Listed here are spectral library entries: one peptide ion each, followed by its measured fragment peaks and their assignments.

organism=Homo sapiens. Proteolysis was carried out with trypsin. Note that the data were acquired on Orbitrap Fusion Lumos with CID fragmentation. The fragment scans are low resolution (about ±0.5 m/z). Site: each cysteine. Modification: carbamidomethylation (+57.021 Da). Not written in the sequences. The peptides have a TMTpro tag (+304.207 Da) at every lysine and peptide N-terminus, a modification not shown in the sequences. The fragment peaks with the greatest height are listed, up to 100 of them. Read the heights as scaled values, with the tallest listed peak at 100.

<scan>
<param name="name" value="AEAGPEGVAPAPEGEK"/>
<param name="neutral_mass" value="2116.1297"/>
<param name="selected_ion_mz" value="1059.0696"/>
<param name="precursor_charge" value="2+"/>
<mz>365.97 376.33 442.30 451.28 505.44 507.31 555.34 576.45 633.36 634.31 637.41 637.73 684.35 693.40 697.15 720.95 759.08 799.44 818.19 823.32 823.80 824.14 825.70 828.72 830.47 842.53 859.48 863.51 864.19 864.58 877.51 881.67 896.40 902.58 916.51 920.02 928.48 934.52 935.48 938.96 945.43 952.64 962.26 962.65 987.64 988.24 995.04 997.64 1001.63 1004.51 1005.93 1013.58 1014.51 1015.58 1016.34 1016.72 1030.01 1031.57 1032.05 1032.65 1033.46 1041.49 1050.09 1086.68 1087.64 1096.28 1102.63 1103.16 1103.71 1114.20 1160.44 1183.68 1193.67 1201.95 1202.62 1226.63 1254.76 1255.82 1258.47 1258.89 1259.82 1261.28 1315.20 1345.54 1480.69 1484.87 1537.70 1541.77 1542.66 1612.75 1613.47 1666.73 1741.76 1956.43 1956.89 1957.88 1958.32 1960.31 1962.09 1962.87</mz>
<abundance>5 6 5 10 19 3 3 3 10 3 6 5 8 7 3 4 5 27 3 4 6 3 5 3 4 3 18 65 5 9 5 6 3 3 15 6 20 6 6 4 5 4 16 3 9 6 8 5 3 3 7 4 3 72 12 15 4 100 13 25 6 16 8 86 29 10 77 6 18 3 3 3 6 4 7 4 38 11 4 17 5 4 4 5 8 9 3 8 6 5 3 4 4 3 5 4 4 3 9 6</abundance>
<ann>"" "b1+" "" "y1+" "b2+" "" "" "b3+" "b4+" "b4+ iso1" "y3+" "" "" "" "" "" "" "" "" "" "" "" "" "" "" "" "b6+" "y5+" "" "" "" "" "" "" "b7+" "" "" "y6+" "" "" "" "" "" "" "a8+" "" "" "b8-H2O+" "" "" "" "y7-H2O+" "" "b8+" "" "" "" "y7+" "" "" "" "" "precursor-H2O++" "b9+" "b9+ iso1" "" "y8+" "" "" "" "" "" "" "" "" "" "b11+" "b11+ iso1" "" "y10+" "y10+ iso1" "" "" "" "b13+" "y12+" "b14+" "y13+" "y13+ iso1" "" "" "b15+" "" "" "" "" "" "" "" ""</ann>
</scan>
Chance of being right: 0.99

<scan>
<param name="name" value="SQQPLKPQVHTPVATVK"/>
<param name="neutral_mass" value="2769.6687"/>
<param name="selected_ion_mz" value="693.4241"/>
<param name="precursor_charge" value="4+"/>
<mz>450.36 450.85 451.36 452.34 459.85 460.42 510.45 550.46 551.46 563.42 569.86 570.34 575.49 584.77 585.26 603.77 609.26 612.62 618.62 619.61 635.58 636.15 640.48 643.42 644.82 645.40 645.93 646.61 648.44 650.55 651.46 652.45 661.60 667.20 672.30 674.92 675.54 678.09 681.70 682.62 683.65 684.37 684.92 685.36 701.45 701.94 702.45 702.90 707.45 708.06 722.55 723.47 729.36 731.94 732.57 735.38 740.98 741.55 758.40 759.31 768.14 768.61 774.38 808.00 808.53 821.59 841.76 848.07 858.48 859.45 860.61 864.76 865.44 866.18 866.78 867.60 870.78 871.39 871.93 872.43 872.92 873.30 876.56 877.11 900.58 905.03 905.62 913.04 917.55 917.96 918.62 919.61 920.55 926.62 927.05 927.64 959.55 1019.72 1225.84 1230.75</mz>
<abundance>3 2 23 4 9 3 3 10 2 2 3 4 4 15 10 25 11 8 100 2 2 3 3 2 9 3 33 15 7 2 16 4 23 2 2 2 4 15 2 8 5 23 9 2 4 3 3 2 6 11 13 3 7 6 6 23 9 9 4 6 11 10 12 8 6 3 2 3 2 2 2 12 22 8 19 2 11 10 4 9 3 3 7 6 2 5 4 2 2 2 43 15 2 2 16 18 2 4 3 2</abundance>
<ann>"" "" "y1+" "y1+ iso1" "y6++" "" "" "y2+" "y2+ iso1" "" "" "" "" "" "" "" "" "" "b11+++" "" "" "" "" "" "" "" "b6++" "" "b3+" "" "y3+" "y3+ iso1" "" "" "" "" "" "" "" "" "" "" "" "" "" "" "" "" "" "" "y4+" "y4+ iso1" "" "" "" "" "y11++" "" "" "" "" "" "" "b9++" "" "y5+" "" "" "" "" "" "" "" "" "" "" "" "" "" "" "" "" "b10++" "" "" "" "" "" "" "" "y6+" "y6+ iso1" "" "" "b11++" "" "" "y7+" "" ""</ann>
</scan>
Chance of being right: 0.99